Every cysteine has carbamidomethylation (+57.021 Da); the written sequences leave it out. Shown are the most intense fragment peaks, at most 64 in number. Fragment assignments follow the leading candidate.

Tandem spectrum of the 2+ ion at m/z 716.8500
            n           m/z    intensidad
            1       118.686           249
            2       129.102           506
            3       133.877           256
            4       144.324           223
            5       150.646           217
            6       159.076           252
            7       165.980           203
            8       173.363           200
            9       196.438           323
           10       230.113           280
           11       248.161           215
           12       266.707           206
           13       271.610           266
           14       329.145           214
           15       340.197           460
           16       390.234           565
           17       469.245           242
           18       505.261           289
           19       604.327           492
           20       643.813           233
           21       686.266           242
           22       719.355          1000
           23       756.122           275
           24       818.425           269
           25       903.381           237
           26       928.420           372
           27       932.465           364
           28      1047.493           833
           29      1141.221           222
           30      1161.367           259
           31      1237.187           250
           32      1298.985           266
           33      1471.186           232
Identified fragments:
ion	m/z
y2	248.161
y4	390.234
y5	505.261
y6	604.327
y7	719.355
y8	818.425
y9	932.465
y10	1047.493
b3	230.113
y1-H2O	129.102
y13-H2O^2	643.813
internal GT	159.076
internal VDN	329.145
Best hit: AGTGVDNVDVDAATK
Probability correct: 0.99
PTMs: none
Elemental formula: C58H97N17O25
Theoretical neutral mass: 1431.6842 Da
Explained intensity: 51%
Cleavages seen: 9 of 14
From protein: D-3-phosphoglycerate dehydrogenase (PHGDH, A0A671YUI3)
Protein positions: 76-90
Neutral mass: 1431.685 Da

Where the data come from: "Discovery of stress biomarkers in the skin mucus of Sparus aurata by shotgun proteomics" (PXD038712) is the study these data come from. This one is from Sparus aurata. Conditions of this sample: material: skin mucus; treatment: hypoxia. Proteins were proteolysed with trypsin. MS instrument: Q Exactive.